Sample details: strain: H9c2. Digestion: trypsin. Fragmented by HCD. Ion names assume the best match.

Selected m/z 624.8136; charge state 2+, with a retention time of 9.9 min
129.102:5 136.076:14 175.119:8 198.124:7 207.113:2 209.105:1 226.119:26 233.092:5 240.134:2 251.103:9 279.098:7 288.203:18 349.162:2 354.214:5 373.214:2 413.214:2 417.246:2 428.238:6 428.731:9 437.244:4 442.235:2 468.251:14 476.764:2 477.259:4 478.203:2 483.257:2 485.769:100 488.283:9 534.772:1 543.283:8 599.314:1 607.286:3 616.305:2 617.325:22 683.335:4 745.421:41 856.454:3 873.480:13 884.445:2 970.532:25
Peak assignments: {"y1": 175.119, "y2": 288.203, "y3": 417.246, "y4": 488.283, "y5": 617.325, "y6": 745.421, "y6++": 373.214, "y7": 873.480, "y7++": 437.244, "y8": 970.532, "y8++": 485.769, "y9++": 543.283, "b2": 279.098, "y5-H2O": 599.314, "y7-NH3": 856.454, "y7-H2O++": 428.238, "y7-NH3++": 428.731, "y8-H2O++": 476.764, "y8-NH3++": 477.259, "y9-NH3++": 534.772, "a2": 251.103, "precursor-NH3++": 616.305, "int. PQ-CO": 198.124, "int. PQ": 226.119, "int. PQK": 354.214, "int. PQKE": 483.257, "int. PQKEAE": 683.335, "imm. Y": 136.076}
Hits: {"YDPQKEAELR": "near certain"}
PTMs: none | Formula: C54H85N15O19 | Calculated mass: 1247.6146 Da